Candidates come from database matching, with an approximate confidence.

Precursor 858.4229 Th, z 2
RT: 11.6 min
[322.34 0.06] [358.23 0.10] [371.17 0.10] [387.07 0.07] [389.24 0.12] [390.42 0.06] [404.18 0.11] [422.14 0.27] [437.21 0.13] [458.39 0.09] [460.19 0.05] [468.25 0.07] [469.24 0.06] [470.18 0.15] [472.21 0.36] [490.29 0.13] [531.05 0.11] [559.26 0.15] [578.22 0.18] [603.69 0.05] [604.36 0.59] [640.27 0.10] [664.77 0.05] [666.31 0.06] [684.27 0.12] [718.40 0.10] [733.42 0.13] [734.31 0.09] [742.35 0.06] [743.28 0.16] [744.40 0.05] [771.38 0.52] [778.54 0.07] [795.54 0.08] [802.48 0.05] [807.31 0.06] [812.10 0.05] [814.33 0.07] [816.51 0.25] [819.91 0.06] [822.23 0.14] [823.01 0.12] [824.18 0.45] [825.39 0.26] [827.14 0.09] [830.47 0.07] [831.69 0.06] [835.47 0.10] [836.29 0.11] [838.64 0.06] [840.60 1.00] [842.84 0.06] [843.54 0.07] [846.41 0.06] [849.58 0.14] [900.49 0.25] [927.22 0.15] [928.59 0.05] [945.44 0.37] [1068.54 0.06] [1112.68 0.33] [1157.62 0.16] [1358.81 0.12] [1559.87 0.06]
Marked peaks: 604.36 (y5), 816.51 (y7), 945.44 (y8), 531.05 (y9++), 1157.62 (y10), 1358.81 (y13), 358.23 (b1), 472.21 (b3), 559.26 (b4), 771.38 (b6), 900.49 (b7), 1112.68 (b9), 928.59 (y8-NH3), 743.28 (a6), 849.58 (precursor-H2O++)
Top hit: [+229.1629]-QGGSPDEPDSK[+42.0106]ATR
Est. probability: 99%
Calculated mass: 1714.8325 Da
Bonds covered: 7 of 13
Protein's organism: Homo sapiens

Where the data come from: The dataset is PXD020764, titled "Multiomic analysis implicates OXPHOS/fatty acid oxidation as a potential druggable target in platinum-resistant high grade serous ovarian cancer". Origin (species): Homo sapiens. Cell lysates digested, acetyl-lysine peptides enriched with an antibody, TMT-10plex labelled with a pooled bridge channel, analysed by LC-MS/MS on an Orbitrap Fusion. Cleavage enzyme: trypsin. For these measurements the instrument was Orbitrap Fusion and fragmentation was done by CID. MS2 resolution: low (0.5 m/z tolerance).